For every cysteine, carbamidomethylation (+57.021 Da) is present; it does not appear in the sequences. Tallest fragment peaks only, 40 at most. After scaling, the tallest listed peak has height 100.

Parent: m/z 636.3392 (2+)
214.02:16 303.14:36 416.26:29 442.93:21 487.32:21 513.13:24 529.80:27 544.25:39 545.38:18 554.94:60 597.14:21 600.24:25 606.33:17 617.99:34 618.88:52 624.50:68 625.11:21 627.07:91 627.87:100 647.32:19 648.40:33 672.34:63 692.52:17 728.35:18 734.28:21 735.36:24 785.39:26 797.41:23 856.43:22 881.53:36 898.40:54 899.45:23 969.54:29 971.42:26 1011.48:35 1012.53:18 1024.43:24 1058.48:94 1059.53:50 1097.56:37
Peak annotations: 214.02 (b2) | 303.14 (y2) | 416.26 (y3) | 487.32 (b5) | 529.80 (y9(2+)) | 544.25 (y4) | 545.38 (y4 isotope) | 600.24 (b6) | 627.07 (prec-H2O(2+)) | 672.34 (y5) | 728.35 (b7) | 785.39 (y6) | 856.43 (y7) | 969.54 (b9) | 971.42 (y8) | 1058.48 (y9) | 1059.53 (y9 isotope) | 1097.56 (b10)
Candidate: NVSDALQQLQR
Assignment confidence: firm
Lower-ranked matches: none found
Modified residues: none
Elemental formula: C52H90N18O19
Precursor mass error: +0.7 ppm
Intensity explained: 47%
Organism: Ceratopteris richardii

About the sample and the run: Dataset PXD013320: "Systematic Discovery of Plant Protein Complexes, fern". Origin (species): Ceratopteris richardii. The sample: run type: fraction series; material: frond extract; extract: native extract, size exclusion chromatography. The protease here was trypsin. For these measurements the instrument was Orbitrap Fusion. Fragment masses are of low resolution, good to about 0.5 m/z.